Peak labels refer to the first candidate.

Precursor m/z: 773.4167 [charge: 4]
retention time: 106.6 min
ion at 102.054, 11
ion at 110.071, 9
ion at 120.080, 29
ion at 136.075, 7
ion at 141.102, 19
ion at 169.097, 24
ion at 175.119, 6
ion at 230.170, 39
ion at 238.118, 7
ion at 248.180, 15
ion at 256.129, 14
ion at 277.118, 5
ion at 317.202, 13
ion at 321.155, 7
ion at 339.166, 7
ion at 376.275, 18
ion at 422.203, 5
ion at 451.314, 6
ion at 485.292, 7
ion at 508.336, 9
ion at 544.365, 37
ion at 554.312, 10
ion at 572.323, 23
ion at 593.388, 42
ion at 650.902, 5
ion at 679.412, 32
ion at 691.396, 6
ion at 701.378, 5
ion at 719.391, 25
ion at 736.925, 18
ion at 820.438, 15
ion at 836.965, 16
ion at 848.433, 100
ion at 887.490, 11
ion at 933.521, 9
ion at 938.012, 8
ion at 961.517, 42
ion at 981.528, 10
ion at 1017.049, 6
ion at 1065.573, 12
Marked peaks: y1 at 376.28, y3 at 544.37, y4²⁺ at 451.31, y5²⁺ at 508.34, y7²⁺ at 593.39, y8²⁺ at 650.90, y9²⁺ at 679.41, y10²⁺ at 736.93, y12²⁺ at 836.97, y13²⁺ at 887.49, y14²⁺ at 938.01, y15²⁺ at 981.53, y16²⁺ at 1017.05, y17²⁺ at 1065.57, b1 at 317.20, b3 at 485.29, b4 at 572.32, b5 at 719.39, b6 at 848.43, b7 at 961.52, b4-H2O at 554.31, b5-H2O at 701.38, a5 at 691.40, a6 at 820.44, a7 at 933.52, internal PA-CO at 141.10, internal PA at 169.10, internal PAS-H2O at 238.12, internal PAS at 256.13, internal FE at 277.12, imm. E at 102.05, imm. F at 120.08, cleaved tag at 230.17
Proposed peptide: (tmt)-SPASFEIPASTTEADGDGLNK(tmt)PAK(tmt) 99%
PTMs: a TMT 6/10/11-plex tag on the N-terminus, a TMT 6/10/11-plex tag on K21 and a TMT 6/10/11-plex tag on K24
Calculated mass: 3089.6489 Da
Mass error: -3.6 ppm
Explained intensity: 92%
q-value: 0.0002
Taxon: Mus musculus
Neutral mass: 3089.638 Da

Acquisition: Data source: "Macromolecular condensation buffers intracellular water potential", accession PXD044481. The material is from Mus musculus. Conditions of this sample: material: primary lung fibroblasts; tmt channels: control, hypoosmotic, hyperosmotic, low temperature, high temperature (duplicates) mixed in one run. Cleaved with trypsin. Mass spectrometer Q Exactive, fragmentation HCD.